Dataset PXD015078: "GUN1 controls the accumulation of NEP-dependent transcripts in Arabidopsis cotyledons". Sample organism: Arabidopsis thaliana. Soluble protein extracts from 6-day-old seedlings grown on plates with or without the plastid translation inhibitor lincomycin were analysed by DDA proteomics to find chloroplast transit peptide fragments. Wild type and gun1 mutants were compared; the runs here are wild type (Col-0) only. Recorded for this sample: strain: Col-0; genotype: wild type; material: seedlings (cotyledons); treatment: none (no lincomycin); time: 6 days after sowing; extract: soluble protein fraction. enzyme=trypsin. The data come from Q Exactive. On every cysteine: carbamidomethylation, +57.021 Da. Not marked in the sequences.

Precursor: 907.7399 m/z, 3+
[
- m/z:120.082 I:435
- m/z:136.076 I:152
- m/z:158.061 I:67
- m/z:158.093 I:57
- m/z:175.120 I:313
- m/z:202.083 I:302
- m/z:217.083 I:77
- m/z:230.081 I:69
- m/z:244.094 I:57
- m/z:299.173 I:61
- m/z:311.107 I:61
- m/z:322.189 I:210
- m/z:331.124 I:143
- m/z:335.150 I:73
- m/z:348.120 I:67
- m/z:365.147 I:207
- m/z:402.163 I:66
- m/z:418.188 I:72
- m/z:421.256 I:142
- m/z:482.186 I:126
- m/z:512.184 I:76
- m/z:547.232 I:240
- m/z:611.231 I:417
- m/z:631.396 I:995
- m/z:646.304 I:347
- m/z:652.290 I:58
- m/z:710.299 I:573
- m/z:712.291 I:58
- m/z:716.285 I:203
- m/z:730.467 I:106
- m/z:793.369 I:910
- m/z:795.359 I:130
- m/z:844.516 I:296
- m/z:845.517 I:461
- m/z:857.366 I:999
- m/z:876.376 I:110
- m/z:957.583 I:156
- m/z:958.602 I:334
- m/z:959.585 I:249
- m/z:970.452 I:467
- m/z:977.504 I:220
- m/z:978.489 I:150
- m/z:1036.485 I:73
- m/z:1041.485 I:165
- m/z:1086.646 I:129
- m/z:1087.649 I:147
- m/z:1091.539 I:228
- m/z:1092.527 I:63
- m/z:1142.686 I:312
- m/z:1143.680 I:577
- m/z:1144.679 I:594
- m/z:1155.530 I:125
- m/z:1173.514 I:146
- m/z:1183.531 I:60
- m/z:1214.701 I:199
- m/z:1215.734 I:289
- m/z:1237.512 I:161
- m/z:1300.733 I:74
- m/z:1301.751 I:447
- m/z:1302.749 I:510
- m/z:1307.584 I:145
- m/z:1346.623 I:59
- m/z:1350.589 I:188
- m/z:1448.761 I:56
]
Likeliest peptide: GCTM[+15.9949]LHPGYGFLSENALFVEM[+15.9949]CR [99%]
Chemical formula: C117H177N31O36S4; Cleavages seen: 12 of 22; Observed mass: 2720.198 Da; Order not shown by the fragments: G1-H6, P7-F11, S13-E14
Labelled peaks: 857.366 y6, 793.369 y6-CH4SO, 710.299 y5, 970.452 y7, 120.082 Imm-F, 611.231 y4, 175.120 y1, 547.232 y4-CH4SO, 1091.539 y9-CH4SO, 716.285 b6, 1350.589 b12, 1041.485 y8, 1237.512 b11, 136.076 Imm-Y, 1173.514 b11-CH4SO, 331.124 int. SEN, 482.186 y3, 1155.530 y9, 876.376 b16(2+), 335.150 y2, 418.188 y3-CH4SO, 402.163 int. SENA, 299.173 int. NAL, 652.290 b6-CH4SO, 158.093 y1-NH3